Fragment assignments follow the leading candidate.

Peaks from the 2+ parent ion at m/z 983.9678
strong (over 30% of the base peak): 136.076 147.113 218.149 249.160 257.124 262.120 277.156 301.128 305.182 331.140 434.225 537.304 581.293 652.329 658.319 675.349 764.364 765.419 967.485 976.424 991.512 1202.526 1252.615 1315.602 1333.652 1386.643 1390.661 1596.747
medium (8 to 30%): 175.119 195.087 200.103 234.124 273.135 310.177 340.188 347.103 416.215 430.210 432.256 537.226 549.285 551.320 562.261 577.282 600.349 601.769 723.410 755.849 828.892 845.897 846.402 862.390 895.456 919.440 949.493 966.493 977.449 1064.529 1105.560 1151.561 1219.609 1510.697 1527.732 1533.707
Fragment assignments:
* 1390.661 = y13
* 305.182 = y3
* 652.329 = y6
* 764.364 = y14(2+)
* 991.512 = y9
* 147.113 = y1
* 976.424 = b8
* 581.293 = y5
* 136.076 = imm. Y
* 658.319 = b11(2+)
* 249.160 = a2
* 301.128 = YH internal
* 1386.643 = b12
* 434.225 = y4
* 277.156 = b2
* 1315.602 = b11
* 765.419 = y7
* 1202.526 = b10
* 218.149 = y2
* 1333.652 = y12
* 577.282 = b4
* 549.285 = a4
* 1527.732 = y14
* 1510.697 = y14-NH3
* 273.135 = YH-CO internal
* 1219.609 = y11
* 601.769 = b10(2+)
* 846.402 = y15(2+)+i
* 416.215 = y4-H2O
* 862.390 = b7
* 755.849 = y14-NH3(2+)
* 195.087 = HG internal
* 845.897 = y15(2+)
* 1105.560 = y10
* 1533.707 = b13
* 340.188 = PEL internal
Peptide call: YLYHGNNNPELAFESAK (high)
Formula: C89H127N23O28 | Mass error: -0.5 ppm | Share of listed intensity explained: 68% | Backbone bonds with an ion: 14 of 16 | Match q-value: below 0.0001 | From protein: MKIAA0225 protein (Nup205, Q6ZQG1) | Location: 961-977 | Taxon: Mus musculus | Stretches of unproven order: Y1-L2, P9-E10

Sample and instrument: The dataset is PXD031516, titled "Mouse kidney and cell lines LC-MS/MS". The sample originates from Mus musculus. Tissue lysed, protein reduced/alkylated, digested (Trypsin/Lys-C on S-traps or LysN in urea), MCX/C18 cleanup; nanoLC C18 on Q Exactive Plus (top10 DDA) or EvoSep One with Orbitrap Fusion (DIA, 16 m/z windows). Conditions of this sample: genotype: wild type. Protein digestion was performed with trypsin. Spectra were acquired by HCD fragmentation.